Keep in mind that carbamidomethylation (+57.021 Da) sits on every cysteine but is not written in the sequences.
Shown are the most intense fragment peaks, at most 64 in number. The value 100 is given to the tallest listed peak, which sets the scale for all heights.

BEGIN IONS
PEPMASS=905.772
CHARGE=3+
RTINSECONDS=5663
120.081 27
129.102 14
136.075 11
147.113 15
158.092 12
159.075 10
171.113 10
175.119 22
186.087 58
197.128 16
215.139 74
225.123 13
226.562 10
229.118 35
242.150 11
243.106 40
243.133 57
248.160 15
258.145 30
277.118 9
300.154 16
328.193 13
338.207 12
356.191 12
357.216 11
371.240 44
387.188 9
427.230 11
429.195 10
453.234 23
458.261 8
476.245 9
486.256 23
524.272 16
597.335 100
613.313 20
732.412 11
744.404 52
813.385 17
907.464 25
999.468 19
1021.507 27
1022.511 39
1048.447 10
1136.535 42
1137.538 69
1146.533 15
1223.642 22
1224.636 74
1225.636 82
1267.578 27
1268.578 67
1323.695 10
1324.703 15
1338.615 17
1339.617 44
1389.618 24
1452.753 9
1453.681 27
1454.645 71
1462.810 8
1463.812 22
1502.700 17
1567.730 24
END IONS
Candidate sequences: {"NAGIAVLTGSDDVINEFWAEHSGANK": 0.90}
PTMs: none | Elemental formula: C118H179N33O41 | Theoretical neutral mass: 2714.2936 Da | Cleavages seen: 11 of 25 | Protein's organism: Fervidobacterium pennivorans | Measured neutral mass: 2714.294 Da
Peaks accounted for:
147.113,y1
476.245,y5
813.385,y8
999.468,y9
1146.533,y10
1389.618,y12
1502.700,y13
186.087,b2
243.106,b3
356.191,b4
427.230,b5
129.102,y1-18
1136.535,y21-17^2
158.092,a2
120.081,imm(F)

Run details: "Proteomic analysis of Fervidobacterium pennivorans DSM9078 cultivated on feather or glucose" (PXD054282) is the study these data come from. Source species: Fervidobacterium pennivorans DSM 9078. The proteins were cleaved with trypsin. The spectra were recorded on Orbitrap Exploris 480.